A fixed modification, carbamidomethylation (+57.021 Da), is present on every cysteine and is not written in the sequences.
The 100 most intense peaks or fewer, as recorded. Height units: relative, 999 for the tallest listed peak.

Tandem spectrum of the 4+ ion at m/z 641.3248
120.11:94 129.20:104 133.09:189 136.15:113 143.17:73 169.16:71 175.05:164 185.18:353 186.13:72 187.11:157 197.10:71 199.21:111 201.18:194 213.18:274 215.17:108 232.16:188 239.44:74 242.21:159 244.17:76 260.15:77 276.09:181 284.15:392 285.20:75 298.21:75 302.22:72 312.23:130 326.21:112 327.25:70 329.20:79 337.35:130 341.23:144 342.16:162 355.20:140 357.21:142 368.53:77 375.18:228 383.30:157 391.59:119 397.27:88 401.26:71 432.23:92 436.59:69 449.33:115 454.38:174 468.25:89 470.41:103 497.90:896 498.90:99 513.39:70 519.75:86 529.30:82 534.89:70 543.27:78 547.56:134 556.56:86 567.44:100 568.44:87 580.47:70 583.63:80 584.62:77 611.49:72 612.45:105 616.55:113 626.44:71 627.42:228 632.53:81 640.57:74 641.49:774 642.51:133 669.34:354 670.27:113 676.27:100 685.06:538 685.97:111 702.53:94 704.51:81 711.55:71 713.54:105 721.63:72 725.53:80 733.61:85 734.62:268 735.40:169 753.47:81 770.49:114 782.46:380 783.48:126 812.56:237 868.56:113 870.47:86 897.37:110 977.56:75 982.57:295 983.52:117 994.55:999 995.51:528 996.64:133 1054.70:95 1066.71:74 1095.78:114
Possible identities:
1. IVLQLDGENIVDCVPDIGYHHR [almost certain, 99%]
Modifications: only the fixed ones; Calculated monoisotopic mass: 2561.2697 Da; Share of listed intensity explained: 44%; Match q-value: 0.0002; Protein match: NADH-quinone oxidoreductase subunit C/D (nuoC, P57254)
Labelled peaks: y_8 = 994.55; y_8 2+ = 497.90; y_11 2+ = 685.06; y_8 13C = 995.51; y_6 = 782.46; y_5 = 669.34; a_2 = 185.18; b_9 = 982.57; b_2 = 213.18; y_12 2+ = 734.62; b_4 = 454.38; y_1 = 175.05; y_2 = 312.23; y_6 13C = 783.48; b_9 13C = 983.52; y_3 = 449.33; Imm-Y = 136.15; b_8 = 868.56; y_5 13C = 670.27; b_3 = 326.21; y_7 = 897.37; y_4 = 612.45; b_5 = 567.44; y_3-NH3 = 432.23; y_12-H2O 2+ = 725.53; a_3 = 298.21; y_8-NH3 = 977.56

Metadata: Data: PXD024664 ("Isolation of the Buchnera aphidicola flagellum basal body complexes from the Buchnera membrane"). Sample species: Buchnera aphidicola str. APS (Acyrthosiphon pisum). Sample details: strain: APS (symbiont of Acyrthosiphon pisum); material: Buchnera cells isolated from pea aphids; host: Acyrthosiphon pisum line LSR1, 4th instar. The peptides come from proteins digested with trypsin. Measured on Orbitrap Fusion. Expect fragment mass errors of up to 0.5 m/z.